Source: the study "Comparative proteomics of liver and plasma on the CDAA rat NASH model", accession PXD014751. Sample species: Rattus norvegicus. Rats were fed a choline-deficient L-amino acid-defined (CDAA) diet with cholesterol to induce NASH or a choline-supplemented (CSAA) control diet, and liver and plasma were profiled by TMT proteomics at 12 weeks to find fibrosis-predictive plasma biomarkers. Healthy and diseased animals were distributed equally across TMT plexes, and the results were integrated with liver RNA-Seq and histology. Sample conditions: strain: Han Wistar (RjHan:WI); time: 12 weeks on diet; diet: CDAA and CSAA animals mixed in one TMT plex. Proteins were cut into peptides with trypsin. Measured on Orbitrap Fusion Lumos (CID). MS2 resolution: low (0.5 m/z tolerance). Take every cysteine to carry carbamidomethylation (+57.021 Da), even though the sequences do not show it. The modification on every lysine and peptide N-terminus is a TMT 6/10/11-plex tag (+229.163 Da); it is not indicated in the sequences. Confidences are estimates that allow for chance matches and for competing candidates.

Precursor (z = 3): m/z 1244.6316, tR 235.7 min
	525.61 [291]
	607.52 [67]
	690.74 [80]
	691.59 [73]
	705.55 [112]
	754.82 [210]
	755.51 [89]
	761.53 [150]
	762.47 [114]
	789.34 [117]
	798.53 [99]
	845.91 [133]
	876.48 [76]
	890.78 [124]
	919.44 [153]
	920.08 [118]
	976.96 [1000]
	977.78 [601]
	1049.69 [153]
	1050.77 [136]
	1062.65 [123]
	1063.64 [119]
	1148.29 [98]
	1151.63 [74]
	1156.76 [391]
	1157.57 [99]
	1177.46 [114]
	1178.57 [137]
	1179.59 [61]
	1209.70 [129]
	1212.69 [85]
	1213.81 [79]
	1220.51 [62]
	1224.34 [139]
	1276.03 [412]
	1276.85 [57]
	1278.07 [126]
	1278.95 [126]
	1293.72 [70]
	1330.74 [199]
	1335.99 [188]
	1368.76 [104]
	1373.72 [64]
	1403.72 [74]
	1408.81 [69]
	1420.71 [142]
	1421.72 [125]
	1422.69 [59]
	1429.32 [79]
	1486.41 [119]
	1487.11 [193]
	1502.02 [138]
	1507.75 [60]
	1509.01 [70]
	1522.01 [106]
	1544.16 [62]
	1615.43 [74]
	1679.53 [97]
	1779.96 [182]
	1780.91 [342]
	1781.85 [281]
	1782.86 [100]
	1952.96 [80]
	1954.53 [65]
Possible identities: unknown
Measured neutral mass: 3730.873 Da